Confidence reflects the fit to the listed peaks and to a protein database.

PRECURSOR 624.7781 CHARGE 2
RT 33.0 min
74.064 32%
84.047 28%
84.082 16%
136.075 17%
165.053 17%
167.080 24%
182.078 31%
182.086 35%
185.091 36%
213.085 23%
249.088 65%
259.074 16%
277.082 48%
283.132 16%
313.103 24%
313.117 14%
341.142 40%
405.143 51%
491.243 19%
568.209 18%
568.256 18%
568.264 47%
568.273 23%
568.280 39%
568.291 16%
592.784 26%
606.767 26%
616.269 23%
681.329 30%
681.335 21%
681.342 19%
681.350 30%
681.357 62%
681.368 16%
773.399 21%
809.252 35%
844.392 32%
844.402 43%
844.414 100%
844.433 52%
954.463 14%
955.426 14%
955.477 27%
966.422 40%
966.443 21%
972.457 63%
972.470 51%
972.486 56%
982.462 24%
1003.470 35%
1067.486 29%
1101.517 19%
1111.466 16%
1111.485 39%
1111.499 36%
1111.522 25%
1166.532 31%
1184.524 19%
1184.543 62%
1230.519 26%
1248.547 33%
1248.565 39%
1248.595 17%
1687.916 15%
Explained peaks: y1 +Y at 182.078, y2 +T at 283.132, y4 +RE at 568.273, y5 +I at 681.357, y6 +Y at 844.414, y7 +Q at 972.486, y8 +E at 1101.517, b2 +M(ox)E at 277.082, b3 +Q at 405.143, b4 +Y at 568.209, b7 +IRE at 966.443, b8 +T at 1067.486, y7-H2O at 954.463, b2-CH4SO at 213.085, b2-H2O at 259.074, b6-CH4SO at 773.399, a2 at 249.088, precursor-CH4SO^2 at 592.784, precursor-NH3^2 at 616.269, precursor at 1248.565, imm(Y) at 136.075
First choice: M(ox)EQYIRETY
Match confidence: 99%
PTMs: oxidation on M1
Elemental formula: C54H81N13O19S
Theoretical neutral mass: 1247.5492 Da
Precursor error: -6.1 ppm
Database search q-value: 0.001
Protein's organism: Homo sapiens
Residues the ladder does not order: R6-E7

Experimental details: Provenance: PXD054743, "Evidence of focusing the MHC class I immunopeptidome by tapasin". Source organism: Homo sapiens. Sample conditions: strain: LCL 721.220; material: B-lymphoblast cell line; genotype: HLA-B*44:02 with tapasin; extract: MHC class I immunoaffinity purified peptides, acid eluted; fraction: 3. No protease digestion was performed before the peptides were measured. The measurements were made on TripleTOF 5600.